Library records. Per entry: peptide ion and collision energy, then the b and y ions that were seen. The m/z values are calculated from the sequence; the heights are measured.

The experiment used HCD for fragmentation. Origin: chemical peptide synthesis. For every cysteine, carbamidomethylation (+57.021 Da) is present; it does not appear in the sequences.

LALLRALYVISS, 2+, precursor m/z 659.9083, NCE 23
106.050 2 y1
185.128 5 b2
193.082 79 y2
298.213 3 b3
306.166 43 y3
405.234 13 y4
411.297 1 b4
457.795 16 b8 2+
507.329 100 b9 2+
563.871 68 b10 2+
567.398 3 b5
567.848 2 y10 2+
568.298 19 y5
603.366 1 y11 2+
607.387 50 b11 2+
638.435 2 b6
681.382 1 y6
751.519 27 b7
752.419 1 y7
908.520 2 y8
914.582 24 b8
1013.651 80 b9
1021.604 2 y9
1126.735 44 b10
1134.688 2 y10
1205.725 1 y11
1213.767 1 b11

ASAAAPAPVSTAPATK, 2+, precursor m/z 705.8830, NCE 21
147.113 2 y1
230.114 4 b3
248.160 4 y2
301.151 21 b4
372.188 57 b5
416.250 4 y4
436.248 2 y9 2+
520.293 26 y11 2+
540.278 6 b7
555.811 13 y12 2+
591.330 5 y13 2+
626.848 3 y14 2+
675.367 3 y7
871.488 12 y9
942.525 3 y10
1039.578 100 y11
1110.615 7 y12

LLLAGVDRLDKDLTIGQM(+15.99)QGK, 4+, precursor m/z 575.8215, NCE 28
147.113 1 y1
204.134 1 y2
227.175 34 b2
304.147 1 y5 2+
332.193 1 y3
332.658 1 y6 2+
340.259 4 b3
389.200 2 y7 2+
411.297 1 b4
439.724 1 y8 2+
479.228 1 y4
496.266 1 y9 2+
540.291 1 y14 3+
607.287 2 y5
611.656 1 y16 3+
617.827 1 y11 2+
630.663 10 y17 3+
654.342 25 y18 3+
664.308 13 y6
675.340 1 y12 2+
692.037 100 y19 3+
729.732 15 y20 3+
762.443 1 b14 2+
777.392 5 y7
809.933 1 y14 2+
867.446 1 y15 2+
878.440 3 y8
916.980 1 y16 2+
945.491 2 y17 2+
981.010 2 y18 2+
991.524 1 y9
1106.551 1 y10

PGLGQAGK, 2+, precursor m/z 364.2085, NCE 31
147.113 1 y1
155.081 9 b2
268.166 1 b3
460.251 9 y5
573.336 16 y6
630.357 100 y7